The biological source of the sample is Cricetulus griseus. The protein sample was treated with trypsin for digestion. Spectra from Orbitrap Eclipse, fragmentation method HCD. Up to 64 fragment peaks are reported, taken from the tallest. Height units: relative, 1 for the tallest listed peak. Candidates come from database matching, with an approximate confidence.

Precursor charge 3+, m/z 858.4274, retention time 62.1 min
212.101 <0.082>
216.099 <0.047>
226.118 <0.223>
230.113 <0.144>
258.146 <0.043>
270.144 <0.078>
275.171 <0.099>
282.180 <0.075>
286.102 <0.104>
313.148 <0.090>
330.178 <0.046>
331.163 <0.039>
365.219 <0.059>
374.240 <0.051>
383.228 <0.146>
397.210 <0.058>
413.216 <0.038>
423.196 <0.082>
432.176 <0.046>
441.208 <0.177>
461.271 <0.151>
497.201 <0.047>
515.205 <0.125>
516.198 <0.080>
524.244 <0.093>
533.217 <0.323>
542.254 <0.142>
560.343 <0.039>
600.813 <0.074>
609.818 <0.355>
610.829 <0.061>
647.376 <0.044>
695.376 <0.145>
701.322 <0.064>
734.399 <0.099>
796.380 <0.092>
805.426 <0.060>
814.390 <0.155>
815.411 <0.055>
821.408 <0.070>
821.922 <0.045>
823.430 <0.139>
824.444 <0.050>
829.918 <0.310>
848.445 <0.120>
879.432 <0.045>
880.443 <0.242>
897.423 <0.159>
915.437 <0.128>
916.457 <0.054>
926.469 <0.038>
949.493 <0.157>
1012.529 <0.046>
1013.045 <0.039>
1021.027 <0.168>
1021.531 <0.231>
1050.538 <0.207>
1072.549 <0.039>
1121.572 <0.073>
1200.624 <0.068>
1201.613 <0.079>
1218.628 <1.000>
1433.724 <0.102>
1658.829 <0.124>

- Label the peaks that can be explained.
  275.171 is y2; 374.240 is y3; 461.271 is y4; 560.343 is y5; 647.376 is y6; 734.399 is y7; 848.445 is y8; 949.493 is y9; 1050.538 is y10; 1121.572 is y11; 1218.628 is y12; 609.818 is y12++; 1433.724 is y14; 1658.829 is y16; 829.918 is y16++; 880.443 is y17++; 1021.027 is y20++; 432.176 is b4; 533.217 is b5; 814.390 is b8; 915.437 is b9; 258.146 is y2-NH3; 1200.624 is y12-H2O; 1201.613 is y12-NH3; 600.813 is y12-H2O++; 821.408 is y16-NH3++; 1012.529 is y20-NH3++; 286.102 is b3-H2O; 515.205 is b5-H2O; 516.198 is b5-NH3; 796.380 is b8-H2O; 897.423 is b9-H2O; 212.101 is int TQ-H2O; 216.099 is int QS; 226.118 is int PQ; 230.113 is int TQ; 270.144 is int TPA; 282.180 is int PAI; 313.148 is int PQS; 331.163 is int TQT; 383.228 is int TPAI; 441.208 is int PQSQ; 1021.531 is y20++ isotope

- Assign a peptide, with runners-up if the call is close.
  * DSTQTPAITPQSQPATTNSSVSVQK (secure, 99%)

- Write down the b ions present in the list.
  b4, b5, b8 and b9.

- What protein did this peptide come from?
  Carnitine O-palmitoyltransferase 2, mitochondrial (Cpt2, G3GTN3), residues 391 to 415.

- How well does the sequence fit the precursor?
  Since the calculated m/z is 858.4278, the error works out to -0.5 ppm.

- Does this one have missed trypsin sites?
  No site was missed.